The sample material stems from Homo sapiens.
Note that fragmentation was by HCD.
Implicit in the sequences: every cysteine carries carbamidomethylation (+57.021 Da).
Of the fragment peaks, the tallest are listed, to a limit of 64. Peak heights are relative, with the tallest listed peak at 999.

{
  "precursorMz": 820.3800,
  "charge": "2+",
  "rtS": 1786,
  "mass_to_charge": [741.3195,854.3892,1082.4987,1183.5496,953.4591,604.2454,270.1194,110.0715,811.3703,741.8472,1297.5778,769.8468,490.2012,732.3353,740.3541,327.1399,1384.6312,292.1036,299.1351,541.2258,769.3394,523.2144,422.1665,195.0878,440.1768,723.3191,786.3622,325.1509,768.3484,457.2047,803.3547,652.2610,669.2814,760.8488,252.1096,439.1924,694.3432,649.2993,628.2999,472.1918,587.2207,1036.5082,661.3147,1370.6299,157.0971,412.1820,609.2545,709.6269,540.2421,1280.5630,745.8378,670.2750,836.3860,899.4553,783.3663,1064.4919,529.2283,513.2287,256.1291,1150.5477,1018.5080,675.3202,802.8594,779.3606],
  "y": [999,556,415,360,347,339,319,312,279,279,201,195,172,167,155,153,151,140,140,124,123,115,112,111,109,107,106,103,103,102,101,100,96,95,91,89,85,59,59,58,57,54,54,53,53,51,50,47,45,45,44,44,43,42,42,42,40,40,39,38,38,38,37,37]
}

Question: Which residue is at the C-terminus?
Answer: Glycine, symbol G.

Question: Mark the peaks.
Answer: y3 +HGG (270.1194); y4 +G (327.1399); y5 +Y (490.2012); y6 +N (604.2454); y8 +IH (854.3892); y9 +V (953.4591); y10 +E (1082.4987); y11 +T (1183.5496); y12 +N (1297.5778); y12++ (649.2993); y13 +S (1384.6312); y15++ +GP (769.8468); b3 +TGP (256.1291); b5 +SN (457.2047); b8 +TEV (786.3622); b9 +I (899.4553); b10 +H (1036.5082); b11 +N (1150.5477); b13 +YG (1370.6299); y3-H2O (252.1096); y6-NH3 (587.2207); y10-H2O (1064.4919); y12-NH3 (1280.5630); y14-H2O++ (732.3353); y15-H2O++ (760.8488); b4-H2O (325.1509); b5-H2O (439.1924); b5-NH3 (440.1768); b6-H2O (540.2421); b6-NH3 (541.2258); b7-H2O (669.2814); b7-NH3 (670.2750); b8-H2O (768.3484); b8-NH3 (769.3394); b10-H2O (1018.5080); b14-NH3++ (745.8378); precursor-H2O++ (811.3703); int. GH (195.0878); int. PSN (299.1351); int. HNYG (472.1918); int. PSNTE (529.2283); imm. H (110.0715)

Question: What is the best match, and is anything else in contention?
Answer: TGPSNTEVIHNYGHGG, probability 99%

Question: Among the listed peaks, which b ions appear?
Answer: b3, b5, b8, b9, b10, b11 and b13.

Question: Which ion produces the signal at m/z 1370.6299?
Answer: The ion b13 accounts for m/z 1370.6299: the first 13 residues (TGPSNTEVIHNYG), charge 1+.